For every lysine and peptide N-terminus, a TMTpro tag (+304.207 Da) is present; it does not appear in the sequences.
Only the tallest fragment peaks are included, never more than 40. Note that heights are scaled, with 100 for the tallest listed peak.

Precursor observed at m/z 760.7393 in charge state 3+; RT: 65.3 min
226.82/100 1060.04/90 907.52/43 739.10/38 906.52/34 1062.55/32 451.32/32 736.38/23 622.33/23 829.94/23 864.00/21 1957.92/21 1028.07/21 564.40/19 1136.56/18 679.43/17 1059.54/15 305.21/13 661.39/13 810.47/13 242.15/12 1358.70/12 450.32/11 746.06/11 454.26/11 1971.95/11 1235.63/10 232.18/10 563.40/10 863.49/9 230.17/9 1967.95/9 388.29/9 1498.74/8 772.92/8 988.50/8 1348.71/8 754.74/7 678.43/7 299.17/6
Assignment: TTDNPVLVGTGMESTK, carrying a sodium ion in place of a proton (+21.982 Da) at an undetermined site
Confidence in the match: 0.40
Other contenders: nothing close
Precursor neutral mass: 2279.196 Da
Ion assignments: 451.32 y1, 1136.56 y8, 1235.63 y9, 1348.71 y10, 772.92 y12(2+), 829.94 y13(2+), 622.33 b3, 736.38 b4, 754.74 prec-H2O(3+), 305.21 intact tag

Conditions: Cleaved with trypsin. Tandem mass spectra were obtained on Orbitrap Fusion Lumos.